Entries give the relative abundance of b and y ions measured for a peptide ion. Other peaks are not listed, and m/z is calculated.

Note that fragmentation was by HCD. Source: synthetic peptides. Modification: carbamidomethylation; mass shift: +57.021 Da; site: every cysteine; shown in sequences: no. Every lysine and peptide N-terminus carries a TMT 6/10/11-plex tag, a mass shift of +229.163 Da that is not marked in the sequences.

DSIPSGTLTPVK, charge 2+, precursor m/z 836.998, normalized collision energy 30
345.197/230 [b_1]
376.276/300 [y_1]
432.229/400 [b_2]
475.344/20 [y_2]
516.319/20 [y_8^2+]
545.313/1000 [b_3]
564.845/60 [y_9^2+]
572.397/690 [y_3]
621.387/20 [y_10^2+]
642.366/30 [b_4]
673.445/170 [y_4]
729.398/50 [b_5]
786.419/30 [b_6]
944.598/60 [y_7]
1000.551/100 [b_8]
1031.630/40 [y_8]
1101.599/180 [b_9]
1128.683/820 [y_9]
1241.767/30 [y_10]
1297.720/50 [b_11]
1328.799/80 [y_11]

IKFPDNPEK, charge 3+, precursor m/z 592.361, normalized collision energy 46
301.689/70 [y_3^2+]
343.254/730 [b_1]
350.760/480 [b_2^2+]
376.276/1000 [y_1]
424.294/190 [b_3^2+]
505.318/480 [y_2]
530.334/490 [b_5^2+]
587.355/130 [b_6^2+]
602.371/890 [y_3]
700.403/30 [b_8^2+]
700.512/270 [b_2]
716.414/400 [y_4]
831.441/100 [y_5]
847.581/70 [b_3]
928.494/230 [y_6]
1059.660/70 [b_5]
1075.562/60 [y_7]
1173.703/30 [b_6]

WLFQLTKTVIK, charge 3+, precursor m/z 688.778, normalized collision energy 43
376.276/960 [y_1]
416.250/1000 [b_1]
489.360/560 [y_2]
523.871/190 [y_5^2+]
529.334/700 [b_2]
574.394/210 [y_6^2+]
588.428/270 [y_3]
630.936/180 [y_7^2+]
676.402/390 [b_3]
688.429/450 [b_7^2+]
694.966/160 [y_8^2+]
738.953/230 [b_8^2+]
768.500/270 [y_9^2+]
788.487/150 [b_9^2+]
804.461/370 [b_4]
825.042/250 [y_10^2+]
845.029/70 [b_10^2+]
917.545/160 [b_5]
1018.592/90 [b_6]
1046.734/30 [y_5]
1147.781/80 [y_6]
1260.865/40 [y_7]

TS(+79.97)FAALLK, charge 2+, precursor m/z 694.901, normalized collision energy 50
331.218/460 [b_1]
376.276/1000 [y_1]
489.360/520 [y_2]
498.216/30 [b_2]
602.444/240 [y_3]
673.481/170 [y_4]
716.322/40 [b_4]
744.518/70 [y_5]
787.359/20 [b_5]
891.586/40 [y_6]

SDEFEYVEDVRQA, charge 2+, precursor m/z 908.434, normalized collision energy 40
218.114/70 [y_2]
317.202/80 [b_1]
374.215/70 [y_3]
432.229/360 [b_2]
473.283/1000 [y_4]
561.272/230 [b_3]
588.310/70 [y_5]
708.340/150 [b_4]
717.353/20 [y_6]
799.880/20 [b_11^2+]
816.421/20 [y_7]
837.383/430 [b_5]
979.484/60 [y_8]
1000.446/210 [b_6]
1099.515/60 [b_7]
1108.527/20 [y_9]
1228.557/30 [b_8]
1255.595/30 [y_10]
1343.584/90 [b_9]
1384.638/50 [y_11]
1499.665/20 [y_12]

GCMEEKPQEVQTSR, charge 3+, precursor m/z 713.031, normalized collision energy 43
175.119/830 [y_1]
262.151/170 [y_2]
287.192/280 [b_1]
363.199/120 [y_3]
447.222/500 [b_2]
491.257/200 [y_4]
578.263/270 [b_3]
590.326/490 [y_5]
597.307/850 [b_6^2+]
651.372/240 [y_9^2+]
707.305/500 [b_4]
709.862/310 [b_8^2+]
715.894/130 [y_10^2+]
719.368/150 [y_6]
774.384/680 [b_9^2+]
823.918/230 [b_10^2+]
836.348/620 [b_5]
847.427/160 [y_7]
925.951/90 [y_13^2+]
944.480/1000 [y_8]
981.987/190 [b_13^2+]

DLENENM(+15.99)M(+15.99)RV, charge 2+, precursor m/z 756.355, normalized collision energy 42
274.187/270 [y_2]
345.197/1000 [b_1]
421.223/50 [y_3]
458.281/430 [b_2]
587.324/670 [b_3]
701.367/570 [b_4]
830.409/680 [b_5]
944.452/480 [b_6]

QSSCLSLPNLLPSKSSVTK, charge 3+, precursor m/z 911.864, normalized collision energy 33
358.229/210 [b_1]
376.276/160 [y_1]
445.261/90 [b_2]
477.323/150 [y_2]
532.293/80 [b_3]
554.361/50 [y_6^2+]
576.392/60 [y_3]
597.877/20 [y_7^2+]
646.403/1000 [y_8^2+]
663.424/90 [y_4]
692.323/190 [b_4]
702.945/190 [y_9^2+]
750.456/170 [y_5]
759.487/60 [y_10^2+]
805.408/220 [b_5]
816.508/30 [y_11^2+]
865.035/520 [y_12^2+]
892.440/570 [b_6]
921.577/50 [y_13^2+]
965.093/60 [y_14^2+]
992.569/60 [b_14^2+]
1005.524/890 [b_7]
1021.635/30 [y_15^2+]
1036.085/40 [b_15^2+]
1079.601/50 [b_16^2+]
1101.650/30 [y_16^2+]
1107.714/40 [y_6]
1129.135/30 [b_17^2+]
1145.166/20 [y_17^2+]
1179.659/30 [b_18^2+]
1188.682/90 [y_18^2+]
1194.746/70 [y_7]
1216.619/190 [b_9]
1291.799/970 [y_8]
1329.703/160 [b_10]
1404.883/110 [y_9]
1442.787/180 [b_11]
1517.967/20 [y_10]
1632.010/20 [y_11]
1729.062/90 [y_12]